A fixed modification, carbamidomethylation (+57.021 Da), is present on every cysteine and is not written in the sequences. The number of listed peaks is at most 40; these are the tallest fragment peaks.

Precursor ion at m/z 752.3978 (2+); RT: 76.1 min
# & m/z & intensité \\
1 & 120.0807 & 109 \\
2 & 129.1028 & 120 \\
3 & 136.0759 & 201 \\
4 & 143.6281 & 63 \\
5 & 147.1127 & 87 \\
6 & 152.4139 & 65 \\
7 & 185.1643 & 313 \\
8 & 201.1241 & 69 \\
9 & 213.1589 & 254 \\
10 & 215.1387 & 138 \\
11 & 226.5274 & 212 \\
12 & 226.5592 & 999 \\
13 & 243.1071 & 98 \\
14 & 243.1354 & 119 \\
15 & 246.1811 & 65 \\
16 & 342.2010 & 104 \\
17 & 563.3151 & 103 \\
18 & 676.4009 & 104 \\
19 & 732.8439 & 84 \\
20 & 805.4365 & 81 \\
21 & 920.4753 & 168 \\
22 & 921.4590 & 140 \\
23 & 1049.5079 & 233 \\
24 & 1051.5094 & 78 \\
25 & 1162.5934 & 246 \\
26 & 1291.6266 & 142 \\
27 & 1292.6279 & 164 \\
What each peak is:
ion	m/z
y5	563.3151
y6 +L	676.4009
y7 +E	805.4365
y8 +D	920.4753
y9 +E	1049.5079
y10 +L	1162.5934
y11 +E	1291.6266
b2 +VL	213.1589
b3 +E	342.2010
a2	185.1643
y11 M+1	1292.6279
Peptide call: VLELEDELSTSLR (confident, 99%)
Modified residues: none
Molecular formula: C64H110N16O25
Calculated mass: 1502.7828 Da
Matched intensity: 42%
Cleavages seen: 7 of 12
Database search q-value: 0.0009
Neutral mass: 1502.781 Da
Stretches of unproven order: V1-L2, S9-R13

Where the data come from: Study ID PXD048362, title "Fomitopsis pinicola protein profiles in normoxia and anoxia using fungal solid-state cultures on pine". The sample was taken from Fomitopsis pinicola. For digestion, trypsin was used. Data were collected on Orbitrap Exploris 480.